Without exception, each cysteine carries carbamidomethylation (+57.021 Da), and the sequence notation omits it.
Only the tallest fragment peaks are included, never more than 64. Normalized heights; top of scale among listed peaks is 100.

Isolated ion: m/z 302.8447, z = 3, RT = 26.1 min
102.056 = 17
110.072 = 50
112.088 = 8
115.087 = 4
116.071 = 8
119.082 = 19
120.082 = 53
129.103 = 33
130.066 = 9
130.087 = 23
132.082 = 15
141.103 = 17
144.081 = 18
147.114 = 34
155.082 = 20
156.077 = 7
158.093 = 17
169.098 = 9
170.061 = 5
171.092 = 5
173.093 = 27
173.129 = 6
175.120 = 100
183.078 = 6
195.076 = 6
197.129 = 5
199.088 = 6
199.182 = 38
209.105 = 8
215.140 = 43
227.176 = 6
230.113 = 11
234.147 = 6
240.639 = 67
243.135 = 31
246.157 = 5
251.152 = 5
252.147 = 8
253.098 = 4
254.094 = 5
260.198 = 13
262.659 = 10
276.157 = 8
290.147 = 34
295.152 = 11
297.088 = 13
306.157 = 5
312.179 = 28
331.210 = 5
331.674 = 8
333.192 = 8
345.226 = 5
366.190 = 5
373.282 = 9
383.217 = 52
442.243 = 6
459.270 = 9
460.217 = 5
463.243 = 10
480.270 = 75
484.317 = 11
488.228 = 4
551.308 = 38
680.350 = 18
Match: LLEAPAHR (99%)
Calculated mass: 905.5083 Da; Matched intensity: 58%; Cleavages seen: 6 of 7; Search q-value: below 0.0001; From protein: dynamin GTPase (DNM1, A0A1D8PKC9); Organism: Candida albicans; Precursor neutral mass: 905.512 Da; Order not fixed by the main ion series: none
Matched peaks: 102.056 is imm. E, 110.072 is imm. H, 112.088 is imm. R-17, 141.103 is AP-28 internal, 158.093 is y1-17, 169.098 is AP internal, 175.120 is y1, 199.182 is a2, 209.105 is AH internal, 215.140 is LE-28 internal, 227.176 is b2, 240.639 is y4^2, 243.135 is LE internal, 276.157 is y5^2, 295.152 is y2-17, 306.157 is PAH internal, 312.179 is y2, 331.674 is y6-18^2, 366.190 is y3-17, 383.217 is y3, 463.243 is y4-17, 480.270 is y4, 551.308 is y5, 680.350 is y6

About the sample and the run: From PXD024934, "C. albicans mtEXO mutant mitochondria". Sample from Candida albicans. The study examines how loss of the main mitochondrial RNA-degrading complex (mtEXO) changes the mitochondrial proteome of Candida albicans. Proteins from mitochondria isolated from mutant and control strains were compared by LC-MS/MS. Conditions of this sample: material: isolated mitochondria; extract: FASP trypsin digest. Protease used: trypsin. MS instrument: LTQ Orbitrap Elite | fragmentation: HCD.